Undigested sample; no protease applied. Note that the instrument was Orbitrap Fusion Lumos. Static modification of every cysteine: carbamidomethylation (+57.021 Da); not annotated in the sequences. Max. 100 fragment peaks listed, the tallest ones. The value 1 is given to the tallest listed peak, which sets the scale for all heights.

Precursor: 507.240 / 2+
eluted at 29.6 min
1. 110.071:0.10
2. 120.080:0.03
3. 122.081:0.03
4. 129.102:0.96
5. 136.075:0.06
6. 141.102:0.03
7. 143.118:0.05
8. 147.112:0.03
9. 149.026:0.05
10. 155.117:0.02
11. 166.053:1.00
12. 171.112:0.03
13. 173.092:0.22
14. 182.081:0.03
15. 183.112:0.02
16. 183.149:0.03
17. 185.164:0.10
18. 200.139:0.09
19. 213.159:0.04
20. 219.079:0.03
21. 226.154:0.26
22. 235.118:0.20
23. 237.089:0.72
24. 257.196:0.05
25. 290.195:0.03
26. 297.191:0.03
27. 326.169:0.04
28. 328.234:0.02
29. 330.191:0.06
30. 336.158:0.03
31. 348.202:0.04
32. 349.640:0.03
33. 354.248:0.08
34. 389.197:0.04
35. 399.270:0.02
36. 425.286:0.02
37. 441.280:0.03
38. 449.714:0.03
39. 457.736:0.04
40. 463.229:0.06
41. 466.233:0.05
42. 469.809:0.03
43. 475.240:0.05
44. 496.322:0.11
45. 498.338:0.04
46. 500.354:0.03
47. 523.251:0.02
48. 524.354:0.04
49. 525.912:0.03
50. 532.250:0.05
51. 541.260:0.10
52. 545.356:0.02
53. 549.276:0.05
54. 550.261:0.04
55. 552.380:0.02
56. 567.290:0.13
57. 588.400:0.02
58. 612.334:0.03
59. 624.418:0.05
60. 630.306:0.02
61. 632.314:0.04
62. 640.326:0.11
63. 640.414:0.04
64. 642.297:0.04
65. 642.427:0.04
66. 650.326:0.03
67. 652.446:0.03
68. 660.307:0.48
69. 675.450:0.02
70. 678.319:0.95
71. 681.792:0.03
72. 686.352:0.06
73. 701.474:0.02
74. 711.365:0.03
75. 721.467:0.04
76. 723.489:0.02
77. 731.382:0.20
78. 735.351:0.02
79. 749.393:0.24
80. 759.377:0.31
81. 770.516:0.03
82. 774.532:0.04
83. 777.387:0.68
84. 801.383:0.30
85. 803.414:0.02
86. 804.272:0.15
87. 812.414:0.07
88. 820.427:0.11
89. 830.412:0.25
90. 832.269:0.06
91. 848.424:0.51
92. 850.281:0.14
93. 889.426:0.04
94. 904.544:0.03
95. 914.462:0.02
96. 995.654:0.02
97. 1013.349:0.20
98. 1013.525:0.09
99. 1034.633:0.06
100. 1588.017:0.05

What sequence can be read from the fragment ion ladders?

The precursor appears at m/z 507.240 with charge 2+; its neutral mass is 1012.465 Da.

y series, reading in from the C-terminus, initial value water plus a proton (19.018):
y1 166.053: +147.035 = M(+15.99)
y2 237.089: +71.036 = A
y3 336.158: +99.069 = V
The gap from the last y ion to the whole peptide (MH+) is 677.31, which corresponds to an open gap

b series | from N-terminus | start H+ (1.007):
b2 235.118: +234.111 = a gap (could be A + Y, or F + S, or H + P, in either order)
b3 348.202: +113.084 = L/I
b4 463.229: +115.027 = D
b5 550.261: +87.032 = S
b6 678.319: +128.058 = Q
b7 777.387: +99.068 = V
b8 848.424: +71.037 = A
Subtracting water and the last b ion from MH+: 147.04 = M(+15.99)

The steps fix <gap 234.111>LDSQVAM(ox), where a mass stands for residues that they leave open. Read L as L or I.

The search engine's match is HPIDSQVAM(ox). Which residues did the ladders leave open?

234.111: HP, 234.112 by calculation
The peptide's calculated mass is 1012.465 Da.

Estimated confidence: 99%
Marked peaks:
m/z 110.071: immonium H
m/z 143.118: int(VA-CO)
m/z 166.053: y1
m/z 171.112: int(VA)
m/z 173.092: y2-CH4SO
m/z 219.079: y2-H2O
m/z 235.118: b2
m/z 237.089: y2
m/z 326.169: int(PID)
m/z 330.191: b3-H2O
m/z 336.158: y3
m/z 348.202: b3
m/z 389.197: b7(2+)
m/z 463.229: b4
m/z 475.240: precursor-CH4SO(2+)
m/z 532.250: b5-H2O
m/z 541.260: int(PIDSQ)
m/z 550.261: b5
m/z 640.326: int(PIDSQV)
m/z 650.326: a6
m/z 660.307: b6-H2O
m/z 678.319: b6
m/z 749.393: a7
m/z 759.377: b7-H2O
m/z 777.387: b7
m/z 812.414: y8-CH4SO
m/z 820.427: a8
m/z 830.412: b8-H2O
m/z 848.424: b8